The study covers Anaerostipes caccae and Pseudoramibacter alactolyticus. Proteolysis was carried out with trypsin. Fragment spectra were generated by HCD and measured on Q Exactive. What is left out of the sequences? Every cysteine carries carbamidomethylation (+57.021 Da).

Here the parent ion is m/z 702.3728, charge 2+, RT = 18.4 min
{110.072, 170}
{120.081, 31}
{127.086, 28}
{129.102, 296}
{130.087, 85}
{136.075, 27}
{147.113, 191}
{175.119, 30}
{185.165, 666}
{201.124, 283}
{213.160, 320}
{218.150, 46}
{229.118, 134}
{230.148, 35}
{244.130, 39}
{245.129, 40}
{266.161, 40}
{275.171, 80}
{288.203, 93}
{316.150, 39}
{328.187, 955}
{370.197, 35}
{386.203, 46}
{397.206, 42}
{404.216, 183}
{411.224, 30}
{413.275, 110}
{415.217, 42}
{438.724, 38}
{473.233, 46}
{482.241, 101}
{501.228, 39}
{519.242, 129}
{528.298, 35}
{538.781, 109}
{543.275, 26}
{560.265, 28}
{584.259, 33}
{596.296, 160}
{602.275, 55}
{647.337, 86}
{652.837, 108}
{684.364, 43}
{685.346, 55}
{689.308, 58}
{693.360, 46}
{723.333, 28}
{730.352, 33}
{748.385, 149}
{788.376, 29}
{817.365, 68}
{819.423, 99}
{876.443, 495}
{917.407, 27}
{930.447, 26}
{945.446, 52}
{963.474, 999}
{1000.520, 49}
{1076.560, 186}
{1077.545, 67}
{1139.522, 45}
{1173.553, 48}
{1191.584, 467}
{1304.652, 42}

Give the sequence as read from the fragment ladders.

The precursor at m/z 702.3728 with charge 2+ has a neutral mass of 1402.731 Da.

Here is the y series, read from the C-terminus and starting from water plus a proton (19.018):
y1 147.113: +128.095 = K
y2 218.150: +71.037 = A
y3 275.171: +57.021 = G
y4 404.216: +129.045 = E
y5 519.242: +115.026 = D
y6 647.337: +128.095 = K
y7 748.385: +101.048 = T
y8 819.423: +71.038 = A
y9 876.443: +57.020 = G
y10 963.474: +87.031 = S
y11 1076.560: +113.086 = L/I
y12 1191.584: +115.024 = D
Last y ion to whole peptide (MH+): 212.15 = a gap consistent with L/I + V

Starting from a proton (1.007), the b series reads from the N-terminus:
b2 213.160: +212.153 = a gap consistent with L/I + V
b3 328.187: +115.027 = D
b5 528.298: +200.111 = a gap consistent with L/I + S, or T + V

Combined: <212.153>DLSGATKDEGAK. These steps give only the mass of each gap. Leu and Ile weigh the same, so both are written L.

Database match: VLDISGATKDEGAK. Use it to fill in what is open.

212.153 Da is VL, whose residues add up to 212.152.
Its calculated mass is 1402.730 Da, and the precursor gives 1402.731.

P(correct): 99%
Assigned peaks: {"y1": 147.113, "y2": 218.150, "y3": 275.171, "y4": 404.216, "y5": 519.242, "y6": 647.337, "y7": 748.385, "y8": 819.423, "y9": 876.443, "y9^2": 438.724, "y10": 963.474, "y10^2": 482.241, "y11": 1076.560, "y11^2": 538.781, "y12": 1191.584, "y12^2": 596.296, "y13^2": 652.837, "b2": 213.160, "b3": 328.187, "b5": 528.298, "y1-H2O": 129.102, "y1-NH3": 130.087, "y2-NH3": 201.124, "y4-H2O": 386.203, "y5-H2O": 501.228, "y10-H2O^2": 473.233, "a2": 185.165, "precursor-H2O^2": 693.360, "internal-LD": 229.118, "internal-TK": 230.148, "internal-KD": 244.130, "internal-DIS": 316.150}